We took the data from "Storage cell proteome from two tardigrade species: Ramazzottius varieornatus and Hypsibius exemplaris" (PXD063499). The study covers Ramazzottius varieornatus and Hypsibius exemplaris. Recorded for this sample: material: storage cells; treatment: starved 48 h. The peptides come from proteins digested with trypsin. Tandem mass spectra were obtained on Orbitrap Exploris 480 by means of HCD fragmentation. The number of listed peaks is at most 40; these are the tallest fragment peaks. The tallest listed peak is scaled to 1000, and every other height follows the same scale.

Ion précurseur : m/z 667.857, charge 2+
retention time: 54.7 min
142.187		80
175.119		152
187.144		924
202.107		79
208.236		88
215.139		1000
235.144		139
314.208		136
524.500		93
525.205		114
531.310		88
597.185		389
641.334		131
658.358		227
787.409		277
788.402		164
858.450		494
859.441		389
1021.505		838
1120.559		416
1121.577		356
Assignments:
175.119: y1
658.358: y5
787.409: y6
858.450: y7
1021.505: y8
215.139: b2
314.208: b3
641.334: y5-NH3
187.144: a2
Likeliest peptide: TLVYAEQNIQR
Confidence: 0.99
Alternative assignments: nothing close
Formula: C58H95N17O19
Monoisotopic mass: 1333.6990 Da
Share of listed intensity explained: 64%
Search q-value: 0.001
Protein match: PAW domain-containing protein (RvY_12540, A0A1D1VP15)
Residues: 148-158
Protein's organism: Ramazzottius varieornatus